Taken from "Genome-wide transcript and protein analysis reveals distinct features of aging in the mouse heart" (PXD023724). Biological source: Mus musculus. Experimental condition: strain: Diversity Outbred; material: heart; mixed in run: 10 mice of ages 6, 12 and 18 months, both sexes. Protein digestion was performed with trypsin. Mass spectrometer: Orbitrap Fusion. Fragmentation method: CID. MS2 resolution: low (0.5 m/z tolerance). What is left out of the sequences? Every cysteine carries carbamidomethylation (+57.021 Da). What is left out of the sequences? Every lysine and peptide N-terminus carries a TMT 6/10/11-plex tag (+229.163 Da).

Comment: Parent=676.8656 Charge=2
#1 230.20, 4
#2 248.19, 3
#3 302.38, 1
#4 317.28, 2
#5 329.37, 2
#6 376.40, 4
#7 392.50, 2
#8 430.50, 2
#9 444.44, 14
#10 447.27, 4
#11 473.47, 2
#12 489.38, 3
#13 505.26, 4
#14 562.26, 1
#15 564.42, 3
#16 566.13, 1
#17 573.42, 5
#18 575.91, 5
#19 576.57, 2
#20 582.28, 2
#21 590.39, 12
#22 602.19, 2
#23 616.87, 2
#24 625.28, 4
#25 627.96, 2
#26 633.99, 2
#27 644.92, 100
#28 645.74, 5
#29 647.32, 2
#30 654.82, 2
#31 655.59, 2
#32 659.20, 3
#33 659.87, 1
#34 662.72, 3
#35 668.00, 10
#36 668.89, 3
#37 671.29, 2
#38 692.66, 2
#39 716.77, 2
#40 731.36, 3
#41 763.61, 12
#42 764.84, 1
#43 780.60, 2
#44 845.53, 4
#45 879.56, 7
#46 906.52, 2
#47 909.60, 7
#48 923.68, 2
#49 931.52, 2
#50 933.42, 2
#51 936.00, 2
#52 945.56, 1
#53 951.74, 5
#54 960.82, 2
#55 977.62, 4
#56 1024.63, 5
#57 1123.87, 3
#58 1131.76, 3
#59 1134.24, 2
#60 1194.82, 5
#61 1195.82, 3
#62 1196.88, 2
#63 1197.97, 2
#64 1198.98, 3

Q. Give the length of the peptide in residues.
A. A total of 7 residues.

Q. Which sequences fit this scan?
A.
  VDEWM[Oxidation]AK [98%]

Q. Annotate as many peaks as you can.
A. 376.40 [y(1)], 444.44 [b(2)], 573.42 [b(3)], 668.00 [precursor-H2O^2+], 763.61 [y(4)-NH3], 906.52 [b(5)], 909.60 [y(5)], 977.62 [b(6)], 1024.63 [y(6)]

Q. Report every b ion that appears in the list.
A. b2, b3, b5 and b6.

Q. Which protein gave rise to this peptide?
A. ERI1 exoribonuclease 3 (Eri3, Q8C460), residues 224 to 230.